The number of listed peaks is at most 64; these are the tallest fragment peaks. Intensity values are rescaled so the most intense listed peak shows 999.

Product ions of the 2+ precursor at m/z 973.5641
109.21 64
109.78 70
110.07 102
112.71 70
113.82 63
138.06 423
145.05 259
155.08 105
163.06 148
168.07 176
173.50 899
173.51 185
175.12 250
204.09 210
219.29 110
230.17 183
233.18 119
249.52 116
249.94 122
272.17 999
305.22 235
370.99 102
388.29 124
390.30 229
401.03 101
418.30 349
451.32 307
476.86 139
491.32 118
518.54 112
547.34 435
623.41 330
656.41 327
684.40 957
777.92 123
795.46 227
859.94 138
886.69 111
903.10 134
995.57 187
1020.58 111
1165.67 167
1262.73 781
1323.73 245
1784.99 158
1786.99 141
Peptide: [TMTpro]-IEHPGLSIGDTAK[TMTpro]
Estimated probability: 0.99
Formula: C74[13C]14H146N18[15N]4O26
Calculated monoisotopic mass: 1945.1130 Da
Precursor mass error: +0.3 ppm
Intensity explained: 46%
Order taken from the database: G5-L6, S7-I8, G9-D10, T11-A12
Explained peaks: {"451.32": "y1", "623.41": "y3", "795.46": "y5", "995.57": "y7", "1165.67": "y9", "1262.73": "y10", "418.30": "b1", "547.34": "b2", "684.40": "b3", "1323.73": "b10", "1020.58": "b7-18", "390.30": "a1", "656.41": "a3", "155.08": "int(PG)", "110.07": "Imm-H", "305.22": "whole tag"}

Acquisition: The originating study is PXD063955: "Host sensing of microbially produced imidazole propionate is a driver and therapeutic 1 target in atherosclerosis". Species of origin: Mus musculus. The proteins underwent trypsin digestion. Instrument: Orbitrap Fusion; fragmentation: HCD.